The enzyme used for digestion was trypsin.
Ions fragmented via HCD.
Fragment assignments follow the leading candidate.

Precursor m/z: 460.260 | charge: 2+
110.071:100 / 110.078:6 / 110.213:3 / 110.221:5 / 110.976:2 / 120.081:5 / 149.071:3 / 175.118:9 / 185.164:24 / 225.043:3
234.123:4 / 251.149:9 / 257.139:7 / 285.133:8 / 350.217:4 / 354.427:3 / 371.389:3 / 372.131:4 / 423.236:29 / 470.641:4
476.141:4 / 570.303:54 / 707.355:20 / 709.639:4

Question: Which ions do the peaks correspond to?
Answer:
m/z 175.118: y1
m/z 423.236: y3
m/z 570.303: y4
m/z 707.355: y5
m/z 350.217: b3
m/z 185.164: a2
m/z 251.149: int LH
m/z 257.139: int HF-CO
m/z 285.133: int HF
m/z 110.071: imm(H)
m/z 120.081: imm(F)

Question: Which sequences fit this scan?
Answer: VLHFFTR 90%

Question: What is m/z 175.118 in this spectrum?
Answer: Identity of m/z 175.118: y1 - the last residue (R), charge 1+.

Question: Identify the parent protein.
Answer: Glycerol kinase 5 (GK5, Q6ZS86), residues 145 to 151.

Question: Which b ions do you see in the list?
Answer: b3.

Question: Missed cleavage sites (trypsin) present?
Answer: Zero.